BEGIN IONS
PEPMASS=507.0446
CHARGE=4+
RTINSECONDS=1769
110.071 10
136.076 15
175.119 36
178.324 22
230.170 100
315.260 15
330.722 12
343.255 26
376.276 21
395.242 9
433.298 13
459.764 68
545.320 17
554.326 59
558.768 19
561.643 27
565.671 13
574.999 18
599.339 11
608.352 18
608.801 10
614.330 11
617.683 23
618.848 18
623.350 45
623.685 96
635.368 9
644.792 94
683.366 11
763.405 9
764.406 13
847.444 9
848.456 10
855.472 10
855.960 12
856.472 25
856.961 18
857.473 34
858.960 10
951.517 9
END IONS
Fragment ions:
y1 +R	175.119
y3^2 +K(tmt)Q	330.722
y4^2 +E	395.242
y5^2 +E	459.764
y9^3	561.643
b1 +(tmt)-I	343.255
b3 +YE	635.368
b5^2 +K(tmt)D	554.326
b6^2 +E	618.848
b7^2 +E	683.366
b8^3 +K(tmt)	574.999
b9^3 +Q	617.683
b5-18^2	545.320
a1	315.260
imm Y	136.076
intact tag	230.170
Peptide candidates:
- (tmt)-IYEK(tmt)DEEK(tmt)QR: firm, 99%
Modified residues: a TMT 6/10/11-plex tag on the N-terminus, a TMT 6/10/11-plex tag on K4 and a TMT 6/10/11-plex tag on K8; Monoisotopic mass: 2024.1511 Da; Share of listed intensity explained: 46%; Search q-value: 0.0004; Taxon: Homo sapiens; Order not shown by the fragments: Y2-E3, K4-D5

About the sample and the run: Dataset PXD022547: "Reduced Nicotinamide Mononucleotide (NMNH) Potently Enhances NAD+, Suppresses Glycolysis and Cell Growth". Organism of origin: Homo sapiens. The sample: material: cultured cells. Digestion: trypsin. Instrument: Orbitrap Fusion Lumos, HCD.